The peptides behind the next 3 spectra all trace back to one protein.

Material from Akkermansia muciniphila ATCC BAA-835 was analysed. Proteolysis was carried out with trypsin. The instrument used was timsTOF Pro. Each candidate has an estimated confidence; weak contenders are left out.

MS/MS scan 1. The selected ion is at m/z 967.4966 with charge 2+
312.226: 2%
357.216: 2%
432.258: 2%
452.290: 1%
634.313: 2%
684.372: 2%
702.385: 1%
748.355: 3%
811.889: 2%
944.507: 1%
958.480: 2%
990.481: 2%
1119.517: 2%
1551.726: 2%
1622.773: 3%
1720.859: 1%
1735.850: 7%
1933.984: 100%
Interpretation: VVIASMTIEEINSDREK (prob. 0.99)
Peak identities: 432.26 = y3 | 634.31 = y5 | 748.36 = y6 | 990.48 = y8 | 1119.52 = y9 | 1551.73 = y13 | 1622.77 = y14 | 811.89 = y14 2+ | 1735.85 = y15 | 312.23 = b3 | 702.39 = b7 | 944.51 = b9 | 452.29 = b5-H2O | 684.37 = b7-H2O | 958.48 = parent-H2O 2+ | 1933.98 = parent

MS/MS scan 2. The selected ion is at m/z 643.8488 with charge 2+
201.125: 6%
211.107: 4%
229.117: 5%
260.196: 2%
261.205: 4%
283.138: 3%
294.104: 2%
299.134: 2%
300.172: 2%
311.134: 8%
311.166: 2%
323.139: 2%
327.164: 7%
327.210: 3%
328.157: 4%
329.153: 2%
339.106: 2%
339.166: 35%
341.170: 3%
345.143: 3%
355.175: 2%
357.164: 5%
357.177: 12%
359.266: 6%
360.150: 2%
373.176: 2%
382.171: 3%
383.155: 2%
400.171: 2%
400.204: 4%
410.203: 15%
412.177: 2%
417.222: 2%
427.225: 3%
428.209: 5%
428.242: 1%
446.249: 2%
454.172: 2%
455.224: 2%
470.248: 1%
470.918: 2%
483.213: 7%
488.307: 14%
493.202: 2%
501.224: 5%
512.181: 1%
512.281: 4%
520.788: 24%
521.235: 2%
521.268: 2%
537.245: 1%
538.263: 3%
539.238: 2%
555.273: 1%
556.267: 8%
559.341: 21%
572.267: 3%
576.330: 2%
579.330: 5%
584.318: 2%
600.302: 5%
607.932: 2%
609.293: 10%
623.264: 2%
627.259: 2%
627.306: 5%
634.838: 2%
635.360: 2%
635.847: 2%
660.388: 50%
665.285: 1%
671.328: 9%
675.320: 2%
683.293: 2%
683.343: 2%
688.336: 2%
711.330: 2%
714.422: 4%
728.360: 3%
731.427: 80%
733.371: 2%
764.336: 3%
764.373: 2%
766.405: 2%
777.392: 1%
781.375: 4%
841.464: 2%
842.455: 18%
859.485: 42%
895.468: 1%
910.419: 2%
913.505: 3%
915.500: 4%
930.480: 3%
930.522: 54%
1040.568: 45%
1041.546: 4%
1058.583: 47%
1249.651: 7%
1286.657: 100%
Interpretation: EVQAQATAEVLK (prob. 0.99)
Peak identities: 260.20 = y2 | 359.27 = y3 | 488.31 = y4 | 559.34 = y5 | 660.39 = y6 | 731.43 = y7 | 859.49 = y8 | 930.52 = y9 | 1058.58 = y10 | 579.33 = y11 2+ | 229.12 = b2 | 357.18 = b3 | 428.21 = b4 | 556.27 = b5 | 627.31 = b6 | 728.36 = b7 | 841.46 = y8-H2O | 842.46 = y8-NH3 | 913.51 = y9-NH3 | 1040.57 = y10-H2O | 1041.55 = y10-NH3 | 520.79 = y10-H2O 2+ | 211.11 = b2-H2O | 339.17 = b3-H2O | 410.20 = b4-H2O | 538.26 = b5-H2O | 539.24 = b5-NH3 | 609.29 = b6-H2O | 711.33 = b7-NH3 | 781.38 = b8-H2O | 910.42 = b9-H2O | 201.13 = a2 | 634.84 = parent-H2O 2+

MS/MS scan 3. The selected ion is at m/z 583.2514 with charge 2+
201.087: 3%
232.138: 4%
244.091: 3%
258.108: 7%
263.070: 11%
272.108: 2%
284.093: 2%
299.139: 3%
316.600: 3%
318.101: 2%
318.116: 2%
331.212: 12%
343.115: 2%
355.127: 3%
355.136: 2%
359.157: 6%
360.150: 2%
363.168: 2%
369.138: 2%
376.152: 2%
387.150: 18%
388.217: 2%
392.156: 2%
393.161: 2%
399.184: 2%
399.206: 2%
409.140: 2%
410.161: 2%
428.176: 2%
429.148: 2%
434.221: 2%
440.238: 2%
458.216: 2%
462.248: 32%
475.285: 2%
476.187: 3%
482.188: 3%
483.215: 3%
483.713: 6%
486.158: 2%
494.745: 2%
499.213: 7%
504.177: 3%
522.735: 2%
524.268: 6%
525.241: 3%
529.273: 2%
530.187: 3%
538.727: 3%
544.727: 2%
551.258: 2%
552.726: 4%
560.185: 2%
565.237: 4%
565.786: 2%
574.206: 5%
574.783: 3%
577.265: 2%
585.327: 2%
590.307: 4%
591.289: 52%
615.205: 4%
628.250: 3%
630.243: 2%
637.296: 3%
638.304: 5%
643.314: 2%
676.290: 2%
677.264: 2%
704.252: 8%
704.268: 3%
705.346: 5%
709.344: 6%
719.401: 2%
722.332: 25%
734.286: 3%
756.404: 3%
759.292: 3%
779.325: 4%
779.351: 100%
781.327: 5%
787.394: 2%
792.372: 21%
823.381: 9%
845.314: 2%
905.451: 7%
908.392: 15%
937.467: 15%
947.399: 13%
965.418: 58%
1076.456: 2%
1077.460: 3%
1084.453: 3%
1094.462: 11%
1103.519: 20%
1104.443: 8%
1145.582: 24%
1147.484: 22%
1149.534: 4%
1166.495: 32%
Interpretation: AEGEGMEMVGR (prob. 0.99)
Peak identities: 232.14 = y2 | 331.21 = y3 | 462.25 = y4 | 591.29 = y5 | 722.33 = y6 | 779.35 = y7 | 908.39 = y8 | 965.42 = y9 | 483.22 = y9 2+ | 1094.46 = y10 | 201.09 = b2 | 258.11 = b3 | 387.15 = b4 | 704.25 = b7 | 947.40 = y9-H2O | 1076.46 = y10-H2O | 538.73 = y10-H2O 2+ | 369.14 = b4-H2O | 359.16 = a4 | 244.09 = GEG internal

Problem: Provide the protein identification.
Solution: Band 7 protein (Amuc_0578, B2UPD8).

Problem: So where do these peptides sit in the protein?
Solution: VVIASMTIEEINSDREK (134-150), EVQAQATAEVLK (312-323), AEGEGMEMVGR (361-371).

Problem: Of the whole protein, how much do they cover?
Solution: 40 of 500 residues covered (8%).